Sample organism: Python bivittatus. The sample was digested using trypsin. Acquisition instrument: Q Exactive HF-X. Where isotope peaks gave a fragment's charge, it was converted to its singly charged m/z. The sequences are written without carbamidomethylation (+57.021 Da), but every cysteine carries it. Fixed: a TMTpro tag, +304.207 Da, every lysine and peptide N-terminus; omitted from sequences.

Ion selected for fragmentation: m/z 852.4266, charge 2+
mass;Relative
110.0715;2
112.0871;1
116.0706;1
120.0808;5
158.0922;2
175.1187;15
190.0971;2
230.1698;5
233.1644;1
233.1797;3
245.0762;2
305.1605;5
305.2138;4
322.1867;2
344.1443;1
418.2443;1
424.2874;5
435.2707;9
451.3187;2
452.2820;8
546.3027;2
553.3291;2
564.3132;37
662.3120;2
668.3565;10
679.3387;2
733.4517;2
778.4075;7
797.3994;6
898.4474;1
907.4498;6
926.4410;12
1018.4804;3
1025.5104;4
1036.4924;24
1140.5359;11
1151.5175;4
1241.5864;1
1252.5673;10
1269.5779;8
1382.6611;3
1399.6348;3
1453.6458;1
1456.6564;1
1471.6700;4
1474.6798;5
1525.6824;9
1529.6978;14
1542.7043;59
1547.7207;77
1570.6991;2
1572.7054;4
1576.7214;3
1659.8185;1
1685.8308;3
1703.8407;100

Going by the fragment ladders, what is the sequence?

Neutral mass 1702.839 Da (precursor m/z 852.4266, 2+).

y series from the C-terminal end, starting value H2O + H+ (19.018):
y1 175.1187: +156.1009 = R
y2 322.1867: +147.0680 = F
y3 435.2707: +113.0840 = L/I
y4 564.3132: +129.0425 = E
y5 679.3387: +115.0255 = D
y6 778.4075: +99.0688 = V
y7 907.4498: +129.0423 = E
y8 1036.4924: +129.0426 = E
y9 1151.5175: +115.0251 = D
y10 1252.5673: +101.0498 = T
From the end of the y ladder to the whole peptide (MH+): 451.28 = F with the terminal +304.21

In the b series, reading runs from the N-terminus and begins at a proton (1.007):
b1 452.2820: +451.2747 = F with the terminal +304.21
b2 553.3291: +101.0471 = T
b3 668.3565: +115.0274 = D
b4 797.3994: +129.0429 = E
b5 926.4410: +129.0416 = E
b6 1025.5104: +99.0694 = V
b7 1140.5359: +115.0255 = D
b8 1269.5779: +129.0420 = E
b9 1382.6611: +113.0832 = L/I
Final b -> MH+ less water: 303.17 = possibly F + R (order not shown)

We match the spectrum to FTDEEVDELFR, calculated mass 1702.837 Da. The steps do not tell L from I, so the letters chosen there are not shown by the ladders.

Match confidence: firm
Assigned peaks: 112.09 [Imm-R-NH3] | 120.08 [Imm-F] | 158.09 [y1-NH3] | 175.12 [y1] | 305.16 [y2-NH3] | 305.21 [cleaved tag] | 322.19 [y2] | 344.14 [internal EVD] | 418.24 [y3-NH3] | 424.29 [a1] | 435.27 [y3] | 452.28 [b1] | 546.30 [y4-H2O] | 553.33 [b2] | 564.31 [y4] | 662.31 [y5-NH3] | 668.36 [b3] | 679.34 [y5] | 778.41 [y6] | 797.40 [b4] | 898.45 [a5] | 907.45 [y7] | 926.44 [b5] | 1018.48 [y8-H2O] | 1025.51 [b6] | 1036.49 [y8] | 1140.54 [b7] | 1151.52 [y9] | 1241.59 [a8] | 1252.57 [y10] | 1269.58 [b8] | 1382.66 [b9] | 1703.84 [precursor]